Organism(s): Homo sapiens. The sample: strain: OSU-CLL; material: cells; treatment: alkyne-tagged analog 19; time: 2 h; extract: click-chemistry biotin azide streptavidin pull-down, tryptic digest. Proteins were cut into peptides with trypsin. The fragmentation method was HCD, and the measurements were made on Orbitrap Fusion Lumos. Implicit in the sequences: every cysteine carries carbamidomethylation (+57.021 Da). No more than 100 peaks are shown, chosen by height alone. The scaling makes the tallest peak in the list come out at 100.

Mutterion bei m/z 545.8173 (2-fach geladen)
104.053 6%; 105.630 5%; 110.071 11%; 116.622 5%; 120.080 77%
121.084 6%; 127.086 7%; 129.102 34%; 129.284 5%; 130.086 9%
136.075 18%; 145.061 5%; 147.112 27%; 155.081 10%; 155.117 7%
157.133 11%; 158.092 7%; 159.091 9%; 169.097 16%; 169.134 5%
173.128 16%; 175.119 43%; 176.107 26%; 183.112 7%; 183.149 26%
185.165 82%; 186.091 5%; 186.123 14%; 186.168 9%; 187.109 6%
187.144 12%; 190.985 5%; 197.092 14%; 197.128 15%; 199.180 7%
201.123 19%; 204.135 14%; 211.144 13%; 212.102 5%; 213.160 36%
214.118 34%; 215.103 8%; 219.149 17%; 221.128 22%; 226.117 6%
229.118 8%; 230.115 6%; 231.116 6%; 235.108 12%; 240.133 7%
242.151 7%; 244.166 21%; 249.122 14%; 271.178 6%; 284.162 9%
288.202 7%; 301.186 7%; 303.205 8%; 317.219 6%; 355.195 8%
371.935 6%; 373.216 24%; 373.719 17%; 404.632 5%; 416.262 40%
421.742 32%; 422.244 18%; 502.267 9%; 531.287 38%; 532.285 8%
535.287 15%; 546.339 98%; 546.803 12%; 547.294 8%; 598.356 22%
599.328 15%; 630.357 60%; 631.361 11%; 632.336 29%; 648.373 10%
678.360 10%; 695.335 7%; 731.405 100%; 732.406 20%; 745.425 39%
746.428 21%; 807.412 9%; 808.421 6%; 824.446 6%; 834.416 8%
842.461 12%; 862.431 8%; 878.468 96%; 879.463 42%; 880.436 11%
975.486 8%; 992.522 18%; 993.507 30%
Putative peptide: IVFVGNSAVGK
Conf.: very strong
Modified residues: none
Theoretical neutral mass: 1089.6182 Da
Error: +1.7 ppm
Intensity explained: 35%
Bonds covered: 7 of 10
Organism: Homo sapiens
Stretches of unproven order: I1-V2, G5-N6, S7-A8
What each peak is: 120.080 is imm F, 121.084 is imm F 13C, 129.102 is y1-H2O, 130.086 is y1-NH3, 147.112 is y1, 185.165 is a2, 186.123 is y2-H2O, 186.168 is a2 13C, 187.109 is y2-NH3, 204.135 is y2, 213.160 is b2, 303.205 is y3, 630.357 is b6, 631.361 is b6 13C, 632.336 is y7, 731.405 is y8, 732.406 is y8 13C, 878.468 is y9